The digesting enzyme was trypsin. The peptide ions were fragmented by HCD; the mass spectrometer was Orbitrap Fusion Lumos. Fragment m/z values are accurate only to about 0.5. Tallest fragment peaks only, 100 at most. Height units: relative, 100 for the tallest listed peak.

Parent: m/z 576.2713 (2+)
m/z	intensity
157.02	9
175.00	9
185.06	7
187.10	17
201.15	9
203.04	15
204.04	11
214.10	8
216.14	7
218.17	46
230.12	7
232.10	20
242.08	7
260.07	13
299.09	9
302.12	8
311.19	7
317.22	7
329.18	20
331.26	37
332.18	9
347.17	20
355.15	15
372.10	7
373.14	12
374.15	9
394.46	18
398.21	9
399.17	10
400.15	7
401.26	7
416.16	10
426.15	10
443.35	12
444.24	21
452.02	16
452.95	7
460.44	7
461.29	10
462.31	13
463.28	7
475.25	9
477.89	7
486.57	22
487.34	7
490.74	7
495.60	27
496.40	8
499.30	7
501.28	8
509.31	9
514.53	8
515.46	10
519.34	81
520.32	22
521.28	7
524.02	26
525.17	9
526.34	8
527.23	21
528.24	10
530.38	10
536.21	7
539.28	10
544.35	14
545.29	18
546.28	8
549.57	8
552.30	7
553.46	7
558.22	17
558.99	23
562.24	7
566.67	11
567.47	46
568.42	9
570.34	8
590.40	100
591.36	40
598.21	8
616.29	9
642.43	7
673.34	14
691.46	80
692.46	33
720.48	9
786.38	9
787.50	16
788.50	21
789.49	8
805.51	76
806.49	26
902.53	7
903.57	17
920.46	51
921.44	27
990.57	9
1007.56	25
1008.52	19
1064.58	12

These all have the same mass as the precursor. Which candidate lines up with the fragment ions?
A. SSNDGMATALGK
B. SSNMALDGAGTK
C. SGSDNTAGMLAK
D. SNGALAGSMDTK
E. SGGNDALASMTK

SGSDNTAGMLAK, listed as C. Matched b and y fragment ions: 6 for A, 4 for B, 15 for C, 6 for D and 3 for E.

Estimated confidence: firm, 99%
Assignments: 201.15: y2-NH3, 214.10: b3-H2O, 218.17: y2, 232.10: b3, 329.18: b4-H2O, 331.26: y3, 347.17: b4, 444.24: b5-NH3 or y4-H2O, 461.29: b5, 462.31: y4, 501.28: y5-H2O, 519.34: y5, 520.32: y5 13C, 562.24: b6, 567.47: parent-H2O++, 590.40: y6, 591.36: y6 13C, 616.29: b7-NH3, 673.34: b8-NH3 or y7-H2O, 691.46: y7, 692.46: y7 13C, 787.50: y8-H2O, 805.51: y8, 806.49: y8 13C, 902.53: y9-H2O, 920.46: y9, 921.44: y9 13C, 1007.56: y10, 1008.52: y10 13C, 1064.58: y11